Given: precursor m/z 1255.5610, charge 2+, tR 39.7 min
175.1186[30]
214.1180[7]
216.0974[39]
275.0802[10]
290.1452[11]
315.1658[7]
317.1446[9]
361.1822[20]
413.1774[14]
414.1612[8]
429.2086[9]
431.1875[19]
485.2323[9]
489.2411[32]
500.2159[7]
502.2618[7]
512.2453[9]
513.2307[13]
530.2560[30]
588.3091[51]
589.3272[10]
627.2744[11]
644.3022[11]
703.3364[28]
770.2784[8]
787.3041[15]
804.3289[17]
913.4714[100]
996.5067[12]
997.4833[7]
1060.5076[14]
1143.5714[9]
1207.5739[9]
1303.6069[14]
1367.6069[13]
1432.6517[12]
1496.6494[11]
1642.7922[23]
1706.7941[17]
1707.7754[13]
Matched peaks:
175.1186  y1+
214.1180  internal NV
216.0974  b2+
275.0802  internal NC(+57.02)
290.1452  y2+
315.1658  internal TNV
317.1446  b3+
361.1822  y3+
413.1774  b4-H2O+
414.1612  b4-NH3+
429.2086  internal NTNV
431.1875  b4+
489.2411  y4+
500.2159  internal C(+57.02)PIE
502.2618  a5+
512.2453  b5-H2O+
513.2307  b5-NH3+
530.2560  b5+
588.3091  y5+
627.2744  b6-NH3+
644.3022  b6+
703.3364  y6+
787.3041  b7-NH3+
804.3289  b7+
913.4714  y8+
996.5067  y9-CH4SO+
1060.5076  y9+
1143.5714  y10-CH4SO+
1207.5739  y10+
1303.6069  y11-CH4SO+
1367.6069  y11+
1432.6517  y12-CH4SO+
1496.6494  y12+
1642.7922  y14-CH4SO+
1706.7941  y14+
Proposed sequence: TNTNVNC(+57.02)PIEC(+57.02)FM(+15.99)PLDVQADR 0.99
PTMs: carbamidomethylation on C7, carbamidomethylation on C11 and oxidation on M13 | Theoretical neutral mass: 2509.1036 Da | Matched intensity: 93% | Bond coverage: 17 of 20 | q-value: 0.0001 | Source protein: Fibronectin (FN1, P02751) | Protein positions: 2452-2472 | Taxon: Homo sapiens | Measured neutral mass: 2509.107 Da | Order taken from the database: T1-N2, P8-I9, P14-L15

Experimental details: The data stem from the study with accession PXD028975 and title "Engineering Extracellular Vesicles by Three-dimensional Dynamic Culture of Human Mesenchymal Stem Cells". Sample origin: Homo sapiens. Experimental condition: strain: primary bone marrow mesenchymal stem cells; material: extracellular vesicles from conditioned medium; treatment: 3D dynamic aggregate culture; medium: alpha-MEM with 10% EV-depleted fetal bovine serum; extract: PEG precipitation, S-trap digest, high pH reversed-phase fractionation. Digest: trypsin. Instrument | Q Exactive HF.